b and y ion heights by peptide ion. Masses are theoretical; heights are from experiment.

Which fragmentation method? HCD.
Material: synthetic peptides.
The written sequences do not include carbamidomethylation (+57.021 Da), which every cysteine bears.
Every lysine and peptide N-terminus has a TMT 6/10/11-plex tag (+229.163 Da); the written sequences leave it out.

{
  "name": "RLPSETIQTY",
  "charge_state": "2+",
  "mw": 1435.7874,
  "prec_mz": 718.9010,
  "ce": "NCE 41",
  "mz_values": [182.081,283.129,386.271,406.745,457.269,499.355,513.811,577.840,628.364,683.440,812.483,913.530,1026.615,1154.673],
  "intensity_values": [74,27,57,93,100,16,28,37,2,8,72,65,21,7],
  "annotation": ["y1+","y2+","b1+","b5++","b6++","b2+","b7++","b8++","b9++","b4+","b5+","b6+","b7+","b8+"]
}

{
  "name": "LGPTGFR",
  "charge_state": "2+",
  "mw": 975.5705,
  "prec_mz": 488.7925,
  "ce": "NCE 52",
  "mz_values": [175.119,322.187,343.254,379.209,400.276,480.257,497.328,577.309,598.376,634.331,655.398],
  "intensity_values": [66,6,43,9,100,3,3,3,9,8,4],
  "annotation": ["y1+","y2+","b1+","y3+","b2+","y4+","b3+","y5+","b4+","y6+","b5+"]
}

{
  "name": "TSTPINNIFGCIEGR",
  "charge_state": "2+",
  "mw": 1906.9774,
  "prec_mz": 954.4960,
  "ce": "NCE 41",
  "mz_values": [175.119,232.140,331.218,361.183,418.250,474.267,519.298,634.298,691.319,729.434,838.388,843.477,951.472,957.520,1065.515,1070.604,1179.557,1292.642,1389.694,1490.742,1577.774,1733.873],
  "intensity_values": [34,87,73,14,86,13,100,6,30,29,38,29,18,58,22,19,35,13,95,4,28,5],
  "annotation": ["y1+","y2+","b1+","y3+","b2+","y4+","b3+","y5+","y6+","b5+","y7+","b6+","y8+","b7+","y9+","b8+","y10+","y11+","y12+","y13+","y14+","b14+"]
}

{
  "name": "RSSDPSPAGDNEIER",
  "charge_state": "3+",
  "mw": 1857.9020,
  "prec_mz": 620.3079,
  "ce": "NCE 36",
  "mz_values": [175.119,237.155,280.671,338.185,386.711,417.246,430.227,478.754,500.738,514.272,600.296,657.318,660.331,675.362,721.839,775.358,832.380,842.902,859.447,903.417,1000.469,1087.501,1184.554],
  "intensity_values": [5,1,2,100,2,2,6,1,7,2,3,2,9,8,3,1,7,1,3,8,12,1,34],
  "annotation": ["y1+","b2++","b3++","b4++","b5++","y3+","b6++","b7++","y9++","b8++","b10++","b11++","y5+","b4+","b12++","y6+","y7+","b14++","b6+","y8+","y9+","y10+","y11+"]
}

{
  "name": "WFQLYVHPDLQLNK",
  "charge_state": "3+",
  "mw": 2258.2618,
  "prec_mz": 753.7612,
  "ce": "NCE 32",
  "mz_values": [376.276,416.250,490.319,528.816,597.346,602.329,603.403,691.377,708.369,731.461,764.911,804.461,828.940,844.545,885.482,959.572,967.524,1056.625,1066.592,1193.684,1203.651],
  "intensity_values": [47,6,29,41,24,29,29,18,29,24,12,41,12,24,6,18,53,100,82,6,24],
  "annotation": ["y1+","b1+","y2+","y7++","y8++","b7++","y3+","b3+","b9++","y4+","b10++","b4+","b11++","y5+","b12++","y6+","b5+","y7+","b6+","y8+","b7+"]
}